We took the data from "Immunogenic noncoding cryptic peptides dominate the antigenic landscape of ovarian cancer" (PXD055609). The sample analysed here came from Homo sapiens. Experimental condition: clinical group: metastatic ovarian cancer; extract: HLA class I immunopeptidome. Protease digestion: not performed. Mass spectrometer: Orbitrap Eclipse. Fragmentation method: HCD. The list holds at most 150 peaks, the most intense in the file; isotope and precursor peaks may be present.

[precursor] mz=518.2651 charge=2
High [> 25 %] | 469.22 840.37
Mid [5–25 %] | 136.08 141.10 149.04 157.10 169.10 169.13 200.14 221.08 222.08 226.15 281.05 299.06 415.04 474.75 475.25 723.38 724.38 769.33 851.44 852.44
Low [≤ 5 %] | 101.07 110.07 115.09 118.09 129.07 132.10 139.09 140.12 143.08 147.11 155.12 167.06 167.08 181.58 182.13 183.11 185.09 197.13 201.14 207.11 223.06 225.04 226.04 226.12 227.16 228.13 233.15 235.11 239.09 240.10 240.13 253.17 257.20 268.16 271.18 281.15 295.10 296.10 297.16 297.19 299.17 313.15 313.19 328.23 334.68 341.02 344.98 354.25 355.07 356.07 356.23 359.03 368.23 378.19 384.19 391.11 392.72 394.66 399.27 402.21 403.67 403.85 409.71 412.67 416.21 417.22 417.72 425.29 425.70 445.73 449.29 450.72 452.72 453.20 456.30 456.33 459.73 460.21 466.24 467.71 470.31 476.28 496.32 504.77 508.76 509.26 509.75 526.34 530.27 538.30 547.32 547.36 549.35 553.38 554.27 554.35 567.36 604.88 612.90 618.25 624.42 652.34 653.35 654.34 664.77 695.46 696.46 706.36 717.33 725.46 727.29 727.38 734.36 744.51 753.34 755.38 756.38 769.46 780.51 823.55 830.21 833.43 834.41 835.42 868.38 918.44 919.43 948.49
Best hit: SPQANRTYV
Est. probability: 0.99
Other contenders: none in contention
Modified residues: none; Molecular formula: C44H70N14O15; Error: +1.1 ppm; Matched intensity: 22%
Assigned peaks:
118.09	y(1)
281.15	y(2)
538.30	y(4)
652.34	y(5)
723.38	y(6)
851.44	y(7)
948.49	y(8)
474.75	y(8) 2+
185.09	b(2)
313.15	b(3)
384.19	b(4)
755.38	b(7)
378.19	b(7) 2+
918.44	b(8)
459.73	b(8) 2+
833.43	y(7)-H2O
834.41	y(7)-NH3
417.22	y(7)-H2O 2+
466.24	y(8)-NH3 2+
167.08	b(2)-H2O
450.72	b(8)-H2O 2+
157.10	a(2)
727.38	a(7)
509.26	prec-H2O 2+
101.07	imm(Q)
136.08	imm(Y)
417.72	y(7)-H2O 2+ isotope
475.25	y(8) 2+ isotope
653.35	y(5) isotope
724.38	y(6) isotope
756.38	b(7) isotope
835.42	y(7)-NH3 isotope
852.44	y(7) isotope